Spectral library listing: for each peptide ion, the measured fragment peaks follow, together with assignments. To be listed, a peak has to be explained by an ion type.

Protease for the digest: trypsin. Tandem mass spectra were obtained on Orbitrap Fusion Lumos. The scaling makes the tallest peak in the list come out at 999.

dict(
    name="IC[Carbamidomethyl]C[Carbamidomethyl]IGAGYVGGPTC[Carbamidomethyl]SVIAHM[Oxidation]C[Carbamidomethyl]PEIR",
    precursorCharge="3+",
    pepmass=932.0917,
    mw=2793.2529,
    moz=[133.0429,136.0754,175.1186,246.1266,274.1215,288.2026,321.0682,331.1429,402.1837,434.1519,514.2981,674.3267,757.3658,821.3641,894.4225,958.4220,965.4608,1029.4600,1078.5383,1124.5223,1142.5452,1264.6503,1424.6664,1679.7921,1686.7780,1736.8143,1743.7983,1800.8145,1835.8832,1899.8864,2119.9673,2184.0254],
    I=[452,218,275,546,880,417,277,259,147,702,420,477,483,337,755,508,999,536,803,151,419,203,143,280,272,983,231,819,338,375,318,307],
    assignment=["immonium C(cam)","immonium Y","y1","a2","b2","y2","internal C[Carbamidomethyl]C[Carbamidomethyl]","internal C[Carbamidomethyl]IG","y6-H2O²⁺","b3","y4","y5","y6-CH4SO","y6","y7-CH4SO","y7","y8-CH4SO","y8","y9-CH4SO","y21²⁺","y9","y11-CH4SO","y12-CH4SO","y15-CH4SO","y14","y16-CH4SO","y15","y16","y17-CH4SO","y17","y19","y21-CH4SO"]
)
Confidence: 99%